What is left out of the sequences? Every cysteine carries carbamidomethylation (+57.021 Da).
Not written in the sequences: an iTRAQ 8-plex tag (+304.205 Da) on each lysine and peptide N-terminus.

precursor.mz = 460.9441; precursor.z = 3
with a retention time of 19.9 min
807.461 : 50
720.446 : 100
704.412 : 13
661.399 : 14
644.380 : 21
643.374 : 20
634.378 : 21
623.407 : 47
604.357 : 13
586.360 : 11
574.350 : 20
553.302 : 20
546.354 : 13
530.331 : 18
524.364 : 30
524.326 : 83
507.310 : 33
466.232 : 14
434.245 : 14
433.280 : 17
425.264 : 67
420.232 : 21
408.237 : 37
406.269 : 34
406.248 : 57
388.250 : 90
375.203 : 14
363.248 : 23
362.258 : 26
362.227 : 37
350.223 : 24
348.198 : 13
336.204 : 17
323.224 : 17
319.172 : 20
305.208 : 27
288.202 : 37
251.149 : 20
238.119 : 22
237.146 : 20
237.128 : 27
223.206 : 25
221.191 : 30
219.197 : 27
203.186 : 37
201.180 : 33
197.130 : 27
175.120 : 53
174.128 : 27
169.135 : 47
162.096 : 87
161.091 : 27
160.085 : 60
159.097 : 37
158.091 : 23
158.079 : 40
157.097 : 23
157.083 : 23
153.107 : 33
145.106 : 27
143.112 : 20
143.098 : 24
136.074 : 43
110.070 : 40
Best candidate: TPASPVVHIR, 99%
Modified residues: only the fixed ones
Residues the ladder does not order: T1-A3
Marked peaks: [(110.070, "imm. H"), (158.091, "y1-NH3"), (175.120, "y1"), (288.202, "y2"), (336.204, "VVH internal"), (408.237, "y3-NH3"), (425.264, "y3"), (507.310, "y4-NH3"), (524.326, "y4"), (546.354, "a3"), (574.350, "b3"), (623.407, "y5"), (643.374, "b4-H2O"), (720.446, "y6")]

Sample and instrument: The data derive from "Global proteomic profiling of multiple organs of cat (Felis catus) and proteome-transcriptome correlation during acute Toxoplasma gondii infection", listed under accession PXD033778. The sample was obtained from Felis catus. Sample details: time: 7 days post-infection. Digest: trypsin. Data acquired on TripleTOF 5600.